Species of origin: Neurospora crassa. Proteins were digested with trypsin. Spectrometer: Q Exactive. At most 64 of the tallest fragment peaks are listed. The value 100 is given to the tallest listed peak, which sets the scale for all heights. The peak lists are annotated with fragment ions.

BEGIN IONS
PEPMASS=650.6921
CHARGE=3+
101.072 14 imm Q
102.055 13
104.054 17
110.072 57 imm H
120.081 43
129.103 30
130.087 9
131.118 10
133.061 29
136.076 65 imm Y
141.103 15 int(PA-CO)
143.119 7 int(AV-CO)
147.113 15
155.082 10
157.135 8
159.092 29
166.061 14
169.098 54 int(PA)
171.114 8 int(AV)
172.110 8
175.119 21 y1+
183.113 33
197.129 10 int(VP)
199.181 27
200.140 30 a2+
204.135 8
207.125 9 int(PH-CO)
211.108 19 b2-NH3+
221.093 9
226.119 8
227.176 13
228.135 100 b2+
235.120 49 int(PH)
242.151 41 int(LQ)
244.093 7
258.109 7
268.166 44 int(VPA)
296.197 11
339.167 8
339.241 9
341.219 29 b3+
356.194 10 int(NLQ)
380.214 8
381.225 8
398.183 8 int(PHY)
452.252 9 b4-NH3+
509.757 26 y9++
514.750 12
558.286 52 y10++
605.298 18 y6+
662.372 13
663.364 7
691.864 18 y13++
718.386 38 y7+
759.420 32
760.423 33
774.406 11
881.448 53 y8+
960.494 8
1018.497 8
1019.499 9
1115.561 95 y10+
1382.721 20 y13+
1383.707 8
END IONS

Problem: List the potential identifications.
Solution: LNLQVPAVPHYISNAASR
How sure: 99%
Lower-ranked matches: none found

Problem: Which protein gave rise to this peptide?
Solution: Altered inheritance of mitochondria protein 24, mitochondrial (NCU05027, Q7RX61), residues 258 to 275.

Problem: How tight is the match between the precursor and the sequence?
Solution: The error is +3.2 ppm, given a calculated m/z of 650.6900.